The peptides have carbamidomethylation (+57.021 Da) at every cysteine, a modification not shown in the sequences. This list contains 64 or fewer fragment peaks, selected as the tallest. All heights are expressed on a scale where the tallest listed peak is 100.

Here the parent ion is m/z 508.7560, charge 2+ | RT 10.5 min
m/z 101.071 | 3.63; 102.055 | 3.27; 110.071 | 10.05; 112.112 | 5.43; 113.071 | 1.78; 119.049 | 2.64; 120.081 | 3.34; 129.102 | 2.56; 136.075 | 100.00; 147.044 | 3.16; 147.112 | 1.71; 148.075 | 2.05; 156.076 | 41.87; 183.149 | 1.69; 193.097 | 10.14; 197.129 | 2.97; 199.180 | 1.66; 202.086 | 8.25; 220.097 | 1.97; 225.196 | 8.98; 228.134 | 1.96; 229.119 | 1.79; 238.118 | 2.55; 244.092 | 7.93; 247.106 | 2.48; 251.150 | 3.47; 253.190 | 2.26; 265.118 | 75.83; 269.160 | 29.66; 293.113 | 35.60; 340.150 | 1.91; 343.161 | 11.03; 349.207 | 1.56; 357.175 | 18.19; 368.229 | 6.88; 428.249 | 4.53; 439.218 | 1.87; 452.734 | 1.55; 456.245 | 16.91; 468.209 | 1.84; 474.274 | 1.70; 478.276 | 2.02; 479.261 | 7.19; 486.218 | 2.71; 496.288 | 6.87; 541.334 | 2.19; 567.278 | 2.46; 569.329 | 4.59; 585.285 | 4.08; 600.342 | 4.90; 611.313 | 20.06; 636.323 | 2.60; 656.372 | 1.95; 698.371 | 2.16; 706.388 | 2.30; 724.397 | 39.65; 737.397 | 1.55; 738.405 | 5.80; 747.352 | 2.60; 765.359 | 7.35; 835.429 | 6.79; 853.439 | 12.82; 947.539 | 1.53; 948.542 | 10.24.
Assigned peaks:
ion	m/z
y1	156.076
y2	269.160
y3	368.229
y4	496.288
y5	611.313
y6	724.397
y7	853.439
b2	293.113
y2-H2O	251.150
y4-H2O	478.276
y4-NH3	479.261
y6-H2O	706.388
y7-H2O	835.429
a2	265.118
int. QV	228.134
int. LD	229.119
int. DQ	244.092
int. DQV	343.161
int. LDQ	357.175
int. LDQV	456.245
int. ELDQ	486.218
imm Q	101.071
imm E	102.055
imm H	110.071
imm Y	136.075
Plausible peptides: {"YELDQVLH": "99%"}
Molecular formula: C46H69N11O15; Intensity explained: 78%; Backbone bonds with an ion: 7 of 7; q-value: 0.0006; Neutral mass: 1015.497 Da

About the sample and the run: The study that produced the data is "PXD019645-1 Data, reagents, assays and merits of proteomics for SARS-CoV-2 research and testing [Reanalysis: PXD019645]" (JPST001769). Cell line proteomes, likely fractionated for deep coverage and in part stable isotope labelled; LC-MS/MS on Orbitrap Fusion Lumos; reprocessed with MaxQuant. Enzyme: trypsin. The instrument in this experiment was Orbitrap Fusion Lumos.